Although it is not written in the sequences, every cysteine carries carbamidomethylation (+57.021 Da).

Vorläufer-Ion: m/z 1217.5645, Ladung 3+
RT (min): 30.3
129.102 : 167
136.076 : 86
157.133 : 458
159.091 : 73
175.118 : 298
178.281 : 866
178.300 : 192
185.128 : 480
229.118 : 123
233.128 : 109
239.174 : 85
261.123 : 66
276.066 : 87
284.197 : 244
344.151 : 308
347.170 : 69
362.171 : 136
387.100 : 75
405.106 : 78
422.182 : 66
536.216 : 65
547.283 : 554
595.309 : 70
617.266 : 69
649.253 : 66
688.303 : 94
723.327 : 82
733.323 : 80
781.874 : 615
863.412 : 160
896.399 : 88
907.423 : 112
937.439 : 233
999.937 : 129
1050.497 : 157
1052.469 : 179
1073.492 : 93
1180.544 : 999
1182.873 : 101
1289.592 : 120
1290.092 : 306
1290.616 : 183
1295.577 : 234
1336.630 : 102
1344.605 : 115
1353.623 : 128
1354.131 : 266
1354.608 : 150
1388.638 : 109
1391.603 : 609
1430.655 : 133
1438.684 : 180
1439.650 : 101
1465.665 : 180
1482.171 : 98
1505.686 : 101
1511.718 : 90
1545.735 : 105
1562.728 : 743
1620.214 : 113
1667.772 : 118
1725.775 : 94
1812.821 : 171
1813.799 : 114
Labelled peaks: 175.12 (y1), 547.28 (y5), 937.44 (y8), 1052.47 (y9), 1180.54 (y10), 1295.58 (y11), 1465.67 (y13), 1562.73 (y14), 781.87 (y14++), 1725.78 (y15), 863.41 (y15++), 1812.82 (y16), 1050.50 (y18++), 1289.59 (y22++), 1353.62 (y23++), 1438.68 (y25++), 1482.17 (y26++), 185.13 (b2), 284.20 (b3), 688.30 (b6), 1073.49 (b10), 1388.64 (b13), 1545.74 (y14-NH3), 1344.61 (y23-H2O++), 157.13 (a2), 229.12 (internal VE), 233.13 (internal PY-CO), 261.12 (internal PY), 276.07 (internal DC), 347.17 (internal QFA), 362.17 (internal PYT), 405.11 (internal EDC), 136.08 (immonium Y), 159.09 (immonium W), 1290.09 (y22++ 13C), 1354.13 (y23++ 13C)
ID: AIVEDCSGIQFAPYTWSYPGIDKDFQDSGLDR (0.99)
Elemental formula: C163H236N40O54S; Calculated monoisotopic mass: 3649.6671 Da; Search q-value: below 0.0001; Source protein: Tubulin-specific chaperone C (Tbcc, Q8VCN9); Residues: 274-305; Taxon: Mus musculus; Neutral mass: 3649.672 Da

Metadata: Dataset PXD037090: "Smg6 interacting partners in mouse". Taxonomy: Mus musculus. The sample: material: chromatoid body from testis; genotype: control (Smg6 floxed, Ngn3-Cre negative); extract: DDX4 immunoprecipitation (chromatoid body isolation). Protease for the digest: trypsin. Spectra from LTQ Orbitrap Elite, fragmentation method HCD.